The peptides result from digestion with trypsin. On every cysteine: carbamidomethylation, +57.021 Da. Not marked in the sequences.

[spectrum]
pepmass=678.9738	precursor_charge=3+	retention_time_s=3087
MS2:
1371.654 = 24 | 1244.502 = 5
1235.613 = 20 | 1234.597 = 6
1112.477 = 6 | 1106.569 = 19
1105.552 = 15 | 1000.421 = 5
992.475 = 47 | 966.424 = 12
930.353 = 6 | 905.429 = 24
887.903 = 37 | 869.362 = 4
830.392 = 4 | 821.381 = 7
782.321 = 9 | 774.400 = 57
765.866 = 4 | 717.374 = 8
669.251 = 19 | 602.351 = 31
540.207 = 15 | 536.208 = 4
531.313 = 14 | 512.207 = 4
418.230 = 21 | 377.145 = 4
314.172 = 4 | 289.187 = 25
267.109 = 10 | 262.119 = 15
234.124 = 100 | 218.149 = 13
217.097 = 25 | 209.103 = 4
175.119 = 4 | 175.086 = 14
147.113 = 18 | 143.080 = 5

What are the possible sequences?
NFDESAHELSMGDALEAAK
Reliability: confident
Other contenders: none

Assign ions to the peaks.
AA internal at 143.080 | y1 at 147.113 | AH internal at 209.103 | y2 at 218.149 | a2 at 234.124 | b2 at 262.119 | HE internal at 267.109 | y3 at 289.187 | ALE internal at 314.172 | b3 at 377.145 | y4 at 418.230 | y5 at 531.313 | y6 at 602.351 | y7 at 717.374 | y8 at 774.400 | y16-NH3++ at 821.381 | y9 at 905.429 | b8 at 930.353 | y10 at 992.475 | y11 at 1105.552 | y12 at 1234.597 | b11-NH3 at 1244.502 | y13 at 1371.654

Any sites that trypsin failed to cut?
There are none.